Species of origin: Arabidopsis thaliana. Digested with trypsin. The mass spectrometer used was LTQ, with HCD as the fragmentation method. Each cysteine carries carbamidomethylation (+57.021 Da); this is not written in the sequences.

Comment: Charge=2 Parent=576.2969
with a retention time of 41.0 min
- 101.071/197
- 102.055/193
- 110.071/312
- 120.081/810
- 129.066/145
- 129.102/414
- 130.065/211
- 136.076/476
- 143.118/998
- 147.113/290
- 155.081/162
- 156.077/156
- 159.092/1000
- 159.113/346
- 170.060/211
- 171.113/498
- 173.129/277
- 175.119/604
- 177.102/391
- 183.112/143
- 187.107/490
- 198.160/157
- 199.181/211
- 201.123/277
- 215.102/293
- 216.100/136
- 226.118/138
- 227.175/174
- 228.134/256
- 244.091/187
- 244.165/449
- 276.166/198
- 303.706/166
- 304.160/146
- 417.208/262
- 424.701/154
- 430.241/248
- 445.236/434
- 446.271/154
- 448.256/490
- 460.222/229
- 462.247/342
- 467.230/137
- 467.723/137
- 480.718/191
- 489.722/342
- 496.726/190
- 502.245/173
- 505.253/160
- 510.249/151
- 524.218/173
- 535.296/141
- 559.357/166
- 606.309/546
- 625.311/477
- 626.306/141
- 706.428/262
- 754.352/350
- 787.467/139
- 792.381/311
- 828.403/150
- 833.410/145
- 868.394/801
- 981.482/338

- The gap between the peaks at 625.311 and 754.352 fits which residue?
  The observed gap, 129.041, agrees with the residue mass of glutamate (E), 129.043.

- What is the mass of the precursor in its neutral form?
  The m/z less the proton mass (1.00728), all multiplied by 2, is 1150.579 Da.

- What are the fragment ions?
  y1 175.119, y2 276.166, y3 462.247, y4 625.311, y5 754.352, y6 868.394, y7 981.482, b2 171.113, a2 143.118, Imm-E 102.055, Imm-Y 136.076, Imm-W 159.092

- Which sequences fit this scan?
  GLLNEYWTR (confident)